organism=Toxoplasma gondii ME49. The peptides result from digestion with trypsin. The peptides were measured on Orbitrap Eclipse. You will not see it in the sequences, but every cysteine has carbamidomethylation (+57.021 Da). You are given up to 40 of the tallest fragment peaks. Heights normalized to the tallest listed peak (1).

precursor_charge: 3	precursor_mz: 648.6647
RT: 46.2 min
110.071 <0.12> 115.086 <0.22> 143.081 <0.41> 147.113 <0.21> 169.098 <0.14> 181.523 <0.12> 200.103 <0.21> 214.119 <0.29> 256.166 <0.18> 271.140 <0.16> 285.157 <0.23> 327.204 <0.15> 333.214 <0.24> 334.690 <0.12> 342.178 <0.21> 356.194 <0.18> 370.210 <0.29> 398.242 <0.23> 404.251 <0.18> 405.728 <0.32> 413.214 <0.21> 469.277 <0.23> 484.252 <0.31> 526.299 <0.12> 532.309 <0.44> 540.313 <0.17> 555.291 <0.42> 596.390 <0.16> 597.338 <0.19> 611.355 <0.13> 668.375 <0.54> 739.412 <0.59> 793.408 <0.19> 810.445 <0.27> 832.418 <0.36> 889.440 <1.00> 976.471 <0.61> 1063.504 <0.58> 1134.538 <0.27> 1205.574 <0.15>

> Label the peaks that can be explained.
y1 (147.113); y3 (333.214); y4 (404.251); y6 (532.309); y9 (832.418); y10 (889.440); y11 (976.471); y12 (1063.504); y13 (1134.538); y14 (1205.574); b2 (143.081); b3 (214.119); b4 (342.178); b5 (413.214); b6 (484.252); b7 (555.291); b8 (668.375); b9 (739.412); b10 (810.445); a2 (115.086); int AQ (200.103); int AAL (256.166); int AAQ (271.140); int AAAL (327.204)

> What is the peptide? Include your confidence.
AAAQAAALAAASSGGQDGAASVK, probability 99%

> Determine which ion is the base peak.
Ion y10 is the peak at m/z 889.440: the last 10 residues (GGQDGAASVK), charge 1+.

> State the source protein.
AP2 domain transcription factor AP2X-7 (AP2X7, S8GDK2), residues 370 to 392.